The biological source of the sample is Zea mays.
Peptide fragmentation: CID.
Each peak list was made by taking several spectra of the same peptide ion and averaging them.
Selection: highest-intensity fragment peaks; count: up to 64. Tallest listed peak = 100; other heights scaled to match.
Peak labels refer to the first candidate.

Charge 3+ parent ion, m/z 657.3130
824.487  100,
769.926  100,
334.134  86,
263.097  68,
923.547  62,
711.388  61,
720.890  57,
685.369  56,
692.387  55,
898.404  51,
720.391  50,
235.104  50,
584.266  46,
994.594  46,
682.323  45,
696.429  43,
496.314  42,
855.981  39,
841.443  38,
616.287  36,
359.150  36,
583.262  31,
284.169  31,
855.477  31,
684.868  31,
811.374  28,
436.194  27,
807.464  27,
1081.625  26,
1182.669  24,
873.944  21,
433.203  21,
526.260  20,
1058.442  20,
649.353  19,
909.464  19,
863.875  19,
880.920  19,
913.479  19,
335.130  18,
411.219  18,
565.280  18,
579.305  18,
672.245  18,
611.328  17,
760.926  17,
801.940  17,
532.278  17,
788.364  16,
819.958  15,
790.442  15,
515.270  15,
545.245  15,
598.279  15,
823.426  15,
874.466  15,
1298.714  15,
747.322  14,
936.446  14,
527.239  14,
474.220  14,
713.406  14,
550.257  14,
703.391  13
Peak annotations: y4 (436.194) | y5 +F (583.262) | y6 +V (682.323) | y7 +E (811.374) | y8 +S (898.404) | y9 +C[+57.0215] (1058.442) | b4 (411.219) | b6 +LS (611.328) | b8 +VM (841.443) | b7-H2O (692.387) | b8-H2O (823.426)
Match: APELLSVMAC[+57.0215]SEVFDSSK, 99%
PTMs: carbamidomethylation on C10; Molecular formula: C84H136N20O30S2; Calculated monoisotopic mass: 1968.9173 Da; Backbone bonds with an ion: 9 of 17